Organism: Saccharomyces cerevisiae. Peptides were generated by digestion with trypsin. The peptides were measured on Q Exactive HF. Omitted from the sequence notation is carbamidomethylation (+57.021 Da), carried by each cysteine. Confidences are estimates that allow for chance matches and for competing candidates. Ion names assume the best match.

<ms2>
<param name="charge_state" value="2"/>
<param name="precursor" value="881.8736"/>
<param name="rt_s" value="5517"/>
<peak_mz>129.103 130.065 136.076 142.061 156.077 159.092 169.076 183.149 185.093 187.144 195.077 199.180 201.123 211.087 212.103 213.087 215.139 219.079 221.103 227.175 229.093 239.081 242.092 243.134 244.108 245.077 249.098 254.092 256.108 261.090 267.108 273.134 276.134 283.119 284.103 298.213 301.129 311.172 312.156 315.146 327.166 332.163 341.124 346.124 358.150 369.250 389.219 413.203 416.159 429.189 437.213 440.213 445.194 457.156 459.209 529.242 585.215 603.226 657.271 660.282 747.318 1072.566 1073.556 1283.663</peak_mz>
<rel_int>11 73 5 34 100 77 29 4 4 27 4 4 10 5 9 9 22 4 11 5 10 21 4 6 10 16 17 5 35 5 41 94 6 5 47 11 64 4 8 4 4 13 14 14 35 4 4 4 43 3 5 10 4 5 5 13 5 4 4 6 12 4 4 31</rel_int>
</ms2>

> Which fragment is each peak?
y1 +H (156.077), y3 +ME (416.159), y4 +I (529.242), y5 +M (660.282), y6 +S (747.318), b2 +NW (301.129), b3 +G (358.150), b4 +A (429.189), y2-H2O (267.108), b2-H2O (283.119), b2-NH3 (284.103), b3-NH3 (341.124), a2 (273.134), internal LS (201.123), internal EL-CO (215.139), internal SM (219.079), internal EL (243.134), internal WG (244.108), internal DE (245.077), internal ME (261.090), internal WGA (315.146), internal LSM (332.163), internal ETD (346.124), internal DELS (445.194), internal TDEL (459.209), W immonium (159.092)

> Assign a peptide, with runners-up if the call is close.
NWGAETDELSMIMEH, near certain

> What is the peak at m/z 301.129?
The peak at m/z 301.129 is b2: the first 2 residues (NW), charge 1+.

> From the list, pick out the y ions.
y1, y3, y4, y5 and y6.

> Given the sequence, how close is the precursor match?
Expected m/z 881.8742; deviation -0.7 ppm.